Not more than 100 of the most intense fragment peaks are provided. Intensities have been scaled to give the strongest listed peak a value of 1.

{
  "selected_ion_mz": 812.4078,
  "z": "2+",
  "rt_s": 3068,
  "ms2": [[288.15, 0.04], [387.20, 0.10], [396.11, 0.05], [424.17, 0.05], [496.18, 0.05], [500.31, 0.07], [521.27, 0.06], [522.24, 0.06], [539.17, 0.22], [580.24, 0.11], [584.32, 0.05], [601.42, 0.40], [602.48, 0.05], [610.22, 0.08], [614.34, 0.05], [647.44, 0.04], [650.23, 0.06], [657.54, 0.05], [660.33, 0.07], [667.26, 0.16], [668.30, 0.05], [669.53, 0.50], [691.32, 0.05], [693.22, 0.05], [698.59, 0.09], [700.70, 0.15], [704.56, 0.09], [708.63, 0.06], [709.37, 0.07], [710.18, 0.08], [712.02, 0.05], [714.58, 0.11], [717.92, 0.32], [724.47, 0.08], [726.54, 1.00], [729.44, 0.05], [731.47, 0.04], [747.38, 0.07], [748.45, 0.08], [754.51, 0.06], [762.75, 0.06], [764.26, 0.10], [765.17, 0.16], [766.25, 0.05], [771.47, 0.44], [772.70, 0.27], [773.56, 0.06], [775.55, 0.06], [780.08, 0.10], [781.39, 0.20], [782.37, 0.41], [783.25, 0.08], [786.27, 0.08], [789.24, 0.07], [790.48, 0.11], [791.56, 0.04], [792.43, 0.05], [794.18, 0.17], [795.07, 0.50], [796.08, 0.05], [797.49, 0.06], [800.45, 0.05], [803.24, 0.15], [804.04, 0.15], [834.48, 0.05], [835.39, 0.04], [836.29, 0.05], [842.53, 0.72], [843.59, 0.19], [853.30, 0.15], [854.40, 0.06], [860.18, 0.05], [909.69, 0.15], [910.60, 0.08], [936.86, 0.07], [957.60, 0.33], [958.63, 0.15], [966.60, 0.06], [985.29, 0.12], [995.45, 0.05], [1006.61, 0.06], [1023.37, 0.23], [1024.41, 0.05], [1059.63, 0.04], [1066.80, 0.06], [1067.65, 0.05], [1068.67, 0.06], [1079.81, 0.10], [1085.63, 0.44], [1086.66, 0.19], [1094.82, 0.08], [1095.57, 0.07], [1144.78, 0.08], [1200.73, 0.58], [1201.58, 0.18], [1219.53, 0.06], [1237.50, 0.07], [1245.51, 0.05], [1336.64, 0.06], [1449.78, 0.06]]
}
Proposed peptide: GDNHDQDAGITIVLR
Estimated confidence: 99%
Lower-ranked matches: none in contention
Molecular formula: C67H110N22O25 | Matched intensity: 61% | Bond coverage: 13 of 14 | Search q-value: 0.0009 | Neutral mass: 1622.801 Da | Residues the ladder does not order: G1-D2
Peaks accounted for:
288.15 y2
387.20 y3
396.11 a4
424.17 b4
500.31 y4
521.27 b5-H2O
539.17 b5
584.32 y5-NH3
601.42 y5
602.48 y5+i
650.23 b6-NH3
667.26 b6
668.30 b6+i
669.53 y12^2
714.58 y6
726.54 y13^2
754.51 y7-NH3
764.26 b7-H2O
765.17 b7-NH3
766.25 b7-NH3+i
771.47 y7
782.37 b7
783.25 b7+i
803.24 precursor-H2O^2
836.29 b8-NH3
842.53 y8
843.59 y8+i
853.30 b8
854.40 b8+i
957.60 y9
958.63 y9+i
995.45 a10
1023.37 b10
1024.41 b10+i
1068.67 y10-NH3
1085.63 y10
1086.66 y10+i
1200.73 y11
1201.58 y11+i
1219.53 b12-H2O
1237.50 b12
1336.64 b13
1449.78 b14

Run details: Filter protein extraction (SDS, sonication, TCA precipitation), SDS-PAGE with ten gel slices per lane, in-gel trypsin digestion; C18 nanoLC (82 min gradient) on LTQ Orbitrap Elite, CID top 20 DDA. Experimental condition: organism: groundwater microbial community; material: filtered groundwater biomass; setting: high-CO2 cold-water geyser groundwater; extract: SDS protein extract, in-gel tryptic digest. Protein digestion was performed with trypsin. Spectra from LTQ Orbitrap Elite, fragmentation method CID. Fragments were measured at unit resolution, so match them within 0.5 m/z.